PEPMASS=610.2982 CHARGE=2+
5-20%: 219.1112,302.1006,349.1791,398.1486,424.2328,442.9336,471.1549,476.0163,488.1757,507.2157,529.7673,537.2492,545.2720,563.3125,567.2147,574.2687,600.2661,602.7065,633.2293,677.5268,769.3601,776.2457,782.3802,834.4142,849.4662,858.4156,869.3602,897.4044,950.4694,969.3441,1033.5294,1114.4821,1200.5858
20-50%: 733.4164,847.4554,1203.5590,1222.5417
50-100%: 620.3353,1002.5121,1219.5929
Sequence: DADANLGK(hib)SSR
Match probability: 0.90
PTMs: hydroxyisobutyrylation on K8; Precursor mass error: -1.8 ppm; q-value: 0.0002; From protein: Vesicle transport through interaction with t-SNAREs homolog 1A (Vti1a, O89116); Residues: 169-179; Species: Mus musculus; Order not fixed by the main ion series: D1-A2, S9-R11
Peak assignments: y3 at 349.18, y4 at 563.31, y5 at 620.34, y6 at 733.42, y7 at 847.46, y7^2 at 424.23, y9 at 1033.53, b3 at 302.10, b6 at 600.27, prec at 1219.59

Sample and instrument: The sample was taken from Mus musculus. Sample conditions: material: kidney. Protease: trypsin. Data were collected on timsTOF Pro. Charge deconvolution was applied to those fragments whose charge was readable.